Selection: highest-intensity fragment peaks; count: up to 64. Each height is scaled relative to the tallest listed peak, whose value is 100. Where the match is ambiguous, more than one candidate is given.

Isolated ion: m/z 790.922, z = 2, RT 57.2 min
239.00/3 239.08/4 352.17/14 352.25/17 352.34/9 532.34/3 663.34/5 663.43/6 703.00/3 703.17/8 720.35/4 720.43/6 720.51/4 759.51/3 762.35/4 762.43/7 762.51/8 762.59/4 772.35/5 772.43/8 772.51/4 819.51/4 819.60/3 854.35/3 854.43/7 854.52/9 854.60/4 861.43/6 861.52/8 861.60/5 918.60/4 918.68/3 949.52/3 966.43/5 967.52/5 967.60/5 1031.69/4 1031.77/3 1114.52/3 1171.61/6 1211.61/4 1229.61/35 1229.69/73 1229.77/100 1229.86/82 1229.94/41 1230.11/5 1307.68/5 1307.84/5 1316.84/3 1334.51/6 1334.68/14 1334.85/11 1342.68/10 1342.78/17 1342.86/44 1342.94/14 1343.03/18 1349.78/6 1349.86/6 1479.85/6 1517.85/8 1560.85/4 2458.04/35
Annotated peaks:
- y12, 1229.77
- y13, 1342.86
- b3, 352.25
- y8, 861.52
- y7, 762.51
- b13, 1349.86
- y14, 1479.85
- y6, 663.43
- b7, 720.43
- y12-18, 1211.61
- b8, 819.51
- b2, 239.08
- y10, 1031.69
- b9, 918.60
- b5-18, 532.34
Match: THLPTGIVVTSQDGR (very likely, 90%)
Chemical formula: C67H113N21O23
Theoretical neutral mass: 1579.8318 Da
Share of listed intensity explained: 29%
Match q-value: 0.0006
Protein: Peptide chain release factor 1 (prfA, Q6MU89)
Position in protein: 249-263

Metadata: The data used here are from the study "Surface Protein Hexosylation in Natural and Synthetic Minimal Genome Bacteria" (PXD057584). Species in the dataset: Mycoplasmoides genitalium G37 and Mycoplasma mycoides subsp. capri str. GM12. Sample details: strain: JCVI-Syn3A; material: membrane-enriched cell fraction; genotype: synthetic minimal genome; medium: SP4 medium with 3 mg/mL maltose; time: stationary phase; extract: trypsin/Lys-C digest, C18 cleanup. The digesting enzyme was trypsin. MS used: LTQ Orbitrap Velos Pro. Fragment masses are of low resolution, good to about 0.5 m/z.